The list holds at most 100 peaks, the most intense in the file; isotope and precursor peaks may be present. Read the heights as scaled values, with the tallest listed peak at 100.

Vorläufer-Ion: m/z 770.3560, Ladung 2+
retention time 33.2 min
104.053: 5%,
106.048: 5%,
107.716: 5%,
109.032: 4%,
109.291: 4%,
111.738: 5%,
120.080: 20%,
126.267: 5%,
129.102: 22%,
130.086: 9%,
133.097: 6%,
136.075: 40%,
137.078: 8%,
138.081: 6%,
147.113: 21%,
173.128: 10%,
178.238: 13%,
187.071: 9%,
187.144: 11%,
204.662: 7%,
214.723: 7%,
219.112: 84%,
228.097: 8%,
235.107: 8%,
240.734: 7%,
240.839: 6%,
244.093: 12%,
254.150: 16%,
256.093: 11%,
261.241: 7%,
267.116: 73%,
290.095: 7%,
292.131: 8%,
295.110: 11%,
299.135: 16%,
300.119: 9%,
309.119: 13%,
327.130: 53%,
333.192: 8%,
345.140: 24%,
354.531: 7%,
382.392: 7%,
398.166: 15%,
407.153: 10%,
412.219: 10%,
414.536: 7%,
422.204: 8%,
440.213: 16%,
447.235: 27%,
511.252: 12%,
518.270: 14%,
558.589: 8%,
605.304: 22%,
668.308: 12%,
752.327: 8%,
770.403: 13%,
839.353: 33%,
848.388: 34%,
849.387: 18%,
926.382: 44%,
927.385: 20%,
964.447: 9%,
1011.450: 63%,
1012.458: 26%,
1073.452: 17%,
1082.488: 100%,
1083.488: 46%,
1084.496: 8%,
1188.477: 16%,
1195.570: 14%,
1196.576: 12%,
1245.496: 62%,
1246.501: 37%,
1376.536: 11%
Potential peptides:
- ADGTIAYNESANWK [99%]
Modifications: none
Calculated monoisotopic mass: 1538.7001 Da
Precursor error: -1.7 ppm
Explained intensity: 47%
Bonds covered: 11 of 13
Neutral mass: 1538.697 Da
Assignments: y1-H2O (129.102), y1-NH3 (130.086), immonium Y (136.075), immonium Y 13C (137.078), y1 (147.113), b2 (187.071), int(AY) (235.107), b3 (244.093), b4-H2O (327.130), y2 (333.192), b4 (345.140), int(YNE) (407.153), b5-H2O (440.213), y3 (447.235), b6-H2O (511.252), y4 (518.270), y5 (605.304), y7 (848.388), y7 13C (849.387), y8 (1011.450), y8 13C (1012.458), y9 (1082.488), y9 13C (1083.488), y9 13C2 (1084.496), y10 (1195.570), y10 13C (1196.576)

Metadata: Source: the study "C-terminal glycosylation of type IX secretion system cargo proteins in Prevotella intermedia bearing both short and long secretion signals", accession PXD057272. Material from Prevotella intermedia ATCC 25611 = DSM 20706 was analysed. Sample details: strain: ATCC 25611; medium: brain-heart infusion and tryptic soy broth with hemin, vitamin K and cysteine; time: 24 h growth. Digestion: trypsin. Instrument: Orbitrap Fusion Lumos; fragmentation: HCD.